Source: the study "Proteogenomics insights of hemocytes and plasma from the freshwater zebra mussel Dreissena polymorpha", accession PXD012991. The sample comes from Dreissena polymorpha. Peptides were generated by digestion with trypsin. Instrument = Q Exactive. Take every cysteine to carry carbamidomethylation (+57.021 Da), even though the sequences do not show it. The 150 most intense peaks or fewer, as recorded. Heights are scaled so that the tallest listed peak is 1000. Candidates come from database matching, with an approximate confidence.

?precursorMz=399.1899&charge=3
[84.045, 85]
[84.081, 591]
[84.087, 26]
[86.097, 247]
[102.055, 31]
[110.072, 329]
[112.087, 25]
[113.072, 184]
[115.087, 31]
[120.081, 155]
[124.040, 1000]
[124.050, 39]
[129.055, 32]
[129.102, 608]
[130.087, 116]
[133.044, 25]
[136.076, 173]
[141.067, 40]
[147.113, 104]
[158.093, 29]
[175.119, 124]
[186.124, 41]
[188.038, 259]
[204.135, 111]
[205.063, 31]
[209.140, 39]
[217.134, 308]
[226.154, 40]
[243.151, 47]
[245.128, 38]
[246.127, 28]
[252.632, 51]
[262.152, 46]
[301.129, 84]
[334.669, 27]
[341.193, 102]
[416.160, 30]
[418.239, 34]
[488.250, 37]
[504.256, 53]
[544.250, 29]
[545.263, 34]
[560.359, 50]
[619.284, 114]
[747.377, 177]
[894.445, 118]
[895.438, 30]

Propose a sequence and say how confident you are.
GM(+15.99)PFKDYHGK
ID confidence: very high
Close rivals: none found

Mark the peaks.
y1-H2O (129.102); imm K-NH3 (84.081); imm H (110.072); y6 (747.377); imm Y (136.076); imm F (120.081); y7 (894.445); y1-NH3 (130.087); y5 (619.284); y2 (204.135); y1 (147.113); y3 (341.193); y4 (504.256); y4(2+) (252.632); y2-H2O (186.124); b2-CH4SO (141.067); int. PFKD (488.250); b2 (205.063); int. KDYH (544.250)